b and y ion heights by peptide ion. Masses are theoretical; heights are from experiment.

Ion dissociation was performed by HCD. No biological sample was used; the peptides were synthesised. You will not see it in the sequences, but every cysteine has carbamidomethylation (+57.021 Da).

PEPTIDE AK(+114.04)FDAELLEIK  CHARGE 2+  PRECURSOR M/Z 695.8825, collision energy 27
147.113	9	y1
260.197	18	y2
314.182	45	b2
389.239	13	y3
445.224	1	b7++
461.251	17	b3
501.766	2	b8++
502.324	10	y4
566.288	2	b9++
576.278	7	b4
615.408	9	y5
647.315	4	b5
660.364	26	y10++
744.450	7	y6
776.357	4	b6
815.487	13	y7
889.441	6	b7
930.514	27	y8
1002.525	5	b8
1077.583	100	y9
1131.568	9	b9
1244.652	4	b10

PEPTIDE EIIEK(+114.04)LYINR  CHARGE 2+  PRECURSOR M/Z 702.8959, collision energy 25
175.119	11	y1
243.134	47	b2
289.162	37	y2
356.218	15	b3
402.246	40	y3
460.769	11	y6++
485.261	24	b4
525.291	22	y7++
565.309	73	y4
581.833	100	y8++
638.375	6	y9++
678.393	65	y5
727.398	12	b5
840.483	16	b6
920.531	42	y6
1003.546	12	b7
1049.574	57	y7
1116.630	11	b8
1162.658	38	y8
1230.673	3	b9

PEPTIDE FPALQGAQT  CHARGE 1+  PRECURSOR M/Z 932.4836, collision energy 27
245.128	16	b2
248.124	12	y2
316.166	33	b3
319.161	2	y3
376.183	5	y4
429.250	32	b4
504.241	46	y5
557.308	100	b5
614.330	30	b6
617.325	25	y6
685.367	75	b7
688.362	5	y7
785.415	39	y8
813.425	76	b8

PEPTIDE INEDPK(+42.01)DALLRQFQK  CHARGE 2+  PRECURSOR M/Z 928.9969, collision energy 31
147.113	9	y1
228.134	27	b2
275.171	4	y2
357.177	8	b3
422.240	3	y3
472.204	13	b4
550.298	4	y4
693.399	100	y11++
706.399	10	y5
750.912	11	y12++
815.433	5	y13++
819.484	15	y6
872.455	4	y14++
932.568	11	y7
1003.605	29	y8
1118.632	17	y9
1385.790	38	y11
1500.817	5	y12

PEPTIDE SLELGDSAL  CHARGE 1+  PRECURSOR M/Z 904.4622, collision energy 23
201.123	11	b2
203.139	1	y2
290.171	2	y3
330.166	46	b3
405.198	3	y4
443.250	31	b4
462.219	23	y5
500.271	19	b5
575.304	77	y6
615.298	47	b6
702.330	62	b7
704.346	35	y7
773.368	100	b8

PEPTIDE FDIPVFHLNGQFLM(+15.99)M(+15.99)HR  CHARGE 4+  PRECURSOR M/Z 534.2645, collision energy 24
175.119	1	y1
263.103	21	b2
360.170	1	y5++
376.187	5	b3
459.213	1	y3
521.583	2	y12+++
554.606	3	y13+++
583.266	1	y9++
586.957	100	y14+++
606.249	3	y4
624.652	25	y15+++
634.825	2	b11++
639.808	2	y10++
662.994	7	y16+++
708.337	3	y11++
719.333	1	y5
781.871	4	y12++
831.406	1	y13++
879.932	4	y14++

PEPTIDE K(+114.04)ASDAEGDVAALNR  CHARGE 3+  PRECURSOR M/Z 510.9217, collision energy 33
175.119	7	y1
289.162	7	y2
294.143	1	b5++
314.182	6	b2
358.664	6	b6++
387.175	2	b7++
401.214	4	b3
402.246	23	y3
444.688	5	b8++
473.283	55	y4
494.223	1	b9++
516.241	7	b4
544.320	100	y5
587.278	24	b5
643.389	14	y6
716.321	10	b6
758.416	5	y7
773.342	5	b7
815.437	8	y8
888.369	48	b8
987.438	4	b9

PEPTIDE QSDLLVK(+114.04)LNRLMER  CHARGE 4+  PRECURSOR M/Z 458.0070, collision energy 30
175.119	10	y1
216.098	3	b2
304.162	4	y2
331.125	7	b3
352.697	3	y5++
391.889	11	y8+++
409.719	22	y6++
424.912	28	y9+++
435.202	5	y3
444.209	11	b4
462.606	5	y10+++
466.261	79	y7++
548.286	3	y4
557.293	6	b5
587.330	100	y8++
636.864	78	y9++
693.406	32	y10++
749.948	3	y11++

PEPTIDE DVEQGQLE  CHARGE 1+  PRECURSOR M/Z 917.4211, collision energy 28
148.060	23	y1
215.103	75	b2
261.145	71	y2
344.145	94	b3
389.203	25	y3
446.225	22	y4
472.204	77	b4
529.225	95	b5
574.283	48	y5
657.284	94	b6
703.326	20	y6
770.368	100	b7

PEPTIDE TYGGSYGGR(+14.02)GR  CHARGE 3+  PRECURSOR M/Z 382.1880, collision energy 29
232.140	1	y2
258.654	1	y5++
265.118	2	b2
340.185	2	y6++
383.701	3	y7++
412.212	8	y8++
440.723	100	y9++
516.300	2	y5
522.255	16	y10++

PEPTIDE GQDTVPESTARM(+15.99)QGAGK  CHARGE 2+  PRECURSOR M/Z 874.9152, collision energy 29
147.113	1	y1
186.087	8	b2
204.134	4	y2
275.171	3	y3
301.114	8	b3
332.193	5	y4
402.162	23	b4
460.251	2	y5
501.230	14	b5
607.287	2	y6
624.804	64	y12++
674.338	7	y13++
724.862	14	y14++
763.388	2	y7
782.375	8	y15++
834.425	5	y8
935.473	3	y9
1022.505	7	y10
1151.547	3	y11
1248.600	100	y12
1289.579	2	b12
1347.669	4	y13
1417.638	2	b13
1474.659	2	b14
1545.696	2	b15
1563.743	3	y15